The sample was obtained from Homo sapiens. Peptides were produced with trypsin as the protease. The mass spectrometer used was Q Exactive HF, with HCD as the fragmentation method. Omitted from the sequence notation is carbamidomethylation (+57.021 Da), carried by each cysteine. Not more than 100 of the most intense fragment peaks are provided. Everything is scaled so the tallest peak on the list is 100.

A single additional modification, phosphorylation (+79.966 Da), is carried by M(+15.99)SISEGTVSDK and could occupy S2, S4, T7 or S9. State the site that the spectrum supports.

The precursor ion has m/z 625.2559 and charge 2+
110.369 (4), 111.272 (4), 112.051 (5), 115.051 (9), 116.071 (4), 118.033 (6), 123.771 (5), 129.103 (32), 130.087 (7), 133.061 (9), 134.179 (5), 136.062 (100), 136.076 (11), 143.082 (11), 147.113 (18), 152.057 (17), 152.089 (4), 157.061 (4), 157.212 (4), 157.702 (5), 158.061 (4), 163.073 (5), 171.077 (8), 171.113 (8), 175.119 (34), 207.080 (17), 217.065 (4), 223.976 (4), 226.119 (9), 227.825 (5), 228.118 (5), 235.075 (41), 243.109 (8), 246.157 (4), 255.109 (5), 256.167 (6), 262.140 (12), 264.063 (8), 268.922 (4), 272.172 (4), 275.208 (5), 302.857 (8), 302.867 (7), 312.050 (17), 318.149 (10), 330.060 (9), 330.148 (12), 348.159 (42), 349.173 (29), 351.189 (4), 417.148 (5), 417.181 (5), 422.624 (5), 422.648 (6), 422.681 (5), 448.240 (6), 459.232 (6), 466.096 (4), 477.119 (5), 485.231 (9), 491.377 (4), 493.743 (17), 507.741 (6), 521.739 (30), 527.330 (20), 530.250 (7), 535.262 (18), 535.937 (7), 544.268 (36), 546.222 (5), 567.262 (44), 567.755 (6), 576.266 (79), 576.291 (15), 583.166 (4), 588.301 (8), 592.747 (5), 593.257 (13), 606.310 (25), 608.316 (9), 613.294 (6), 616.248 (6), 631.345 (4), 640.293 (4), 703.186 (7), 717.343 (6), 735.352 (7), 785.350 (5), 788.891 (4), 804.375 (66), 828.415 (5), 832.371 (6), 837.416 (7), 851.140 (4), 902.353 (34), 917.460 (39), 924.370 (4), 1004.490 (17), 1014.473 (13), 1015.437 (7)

For b2 at 235.075, b3 at 348.159 and y8 at 902.353, S4 gives a match and placement on S2 gives none. Localization to S4 is in line with y6 at 606.310 and y7 at 735.352; localization to T7 is not. For y3 at 349.173, y6 at 606.310 and y7 at 735.352, S4 gives a match and placement on S9 gives none. S4 carries the modification: M(+15.99)SIS(+79.97)EGTVSDK.

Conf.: 0.99
Explained peaks: 147.113 y1 | 262.140 y2 | 349.173 y3 | 448.240 y4 | 606.310 y6 | 735.352 y7 | 902.353 y8 | 1015.437 y9 | 235.075 b2 | 348.159 b3 | 129.103 y1-H2O | 130.087 y1-NH3 | 588.301 y6-H2O | 717.343 y7-H2O | 804.375 y8-H3PO4 | 917.460 y9-H3PO4 | 459.232 y9-H3PO4²⁺ | 1004.490 y10-H3PO4 | 171.077 b2-CH4SO | 217.065 b2-H2O | 330.148 b3-H2O | 417.181 b4-H3PO4 | 546.222 b5-H3PO4 | 924.370 b9-CH4SO | 207.080 a2 | 576.266 p-H3PO4²⁺ | 593.257 p-CH4SO²⁺ | 616.248 p-H2O²⁺